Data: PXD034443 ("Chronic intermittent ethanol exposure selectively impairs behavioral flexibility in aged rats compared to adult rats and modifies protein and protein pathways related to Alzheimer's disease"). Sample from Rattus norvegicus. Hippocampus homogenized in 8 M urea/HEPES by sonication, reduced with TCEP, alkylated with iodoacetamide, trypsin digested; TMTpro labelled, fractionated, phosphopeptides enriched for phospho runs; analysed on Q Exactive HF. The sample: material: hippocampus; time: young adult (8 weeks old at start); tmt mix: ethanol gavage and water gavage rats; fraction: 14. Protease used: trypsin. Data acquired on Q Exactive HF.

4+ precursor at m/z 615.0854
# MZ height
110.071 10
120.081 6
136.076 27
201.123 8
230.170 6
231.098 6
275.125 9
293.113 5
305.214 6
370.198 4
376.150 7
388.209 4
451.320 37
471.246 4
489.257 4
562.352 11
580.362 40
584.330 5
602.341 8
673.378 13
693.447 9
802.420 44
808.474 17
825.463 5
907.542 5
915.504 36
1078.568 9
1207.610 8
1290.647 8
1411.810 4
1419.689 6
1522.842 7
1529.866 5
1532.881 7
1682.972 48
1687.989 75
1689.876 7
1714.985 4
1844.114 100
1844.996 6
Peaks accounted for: y1 +K[+304.2071] (451.320) | y2 +E (580.362) | y3 +I (693.447) | y4 +D (808.474) | y5 +V (907.542) | b2 +HH (275.125) | b3 +I (388.209) | b4 +T (489.257) | b5 +I (602.341) | b6 +A (673.378) | b7 +E (802.420) | b8 +I (915.504) | b9 +Y (1078.568) | b10 +E (1207.610) | y2-18 (562.352) | b3-18 (370.198) | b4-18 (471.246) | b5-18 (584.330) | b11-18 (1290.647) | b12-18 (1419.689) | internal ET (231.098) | internal YE (293.113) | immonium H (110.071) | immonium Y (136.076) | tag ion (305.214)
Assignment: HHITIAEIYETELVDIEK[+304.2071]
How sure: 99%
Molecular formula: C105[13C]7H178N24[15N]2O35 | Monoisotopic mass: 2456.3123 Da | Precursor mass error: +0.1 ppm | Protein match: Beta-soluble NSF attachment protein (Napb, P85969) | Species: Rattus norvegicus | Neutral mass: 2456.312 Da | Order not fixed by the main ion series: T11-L13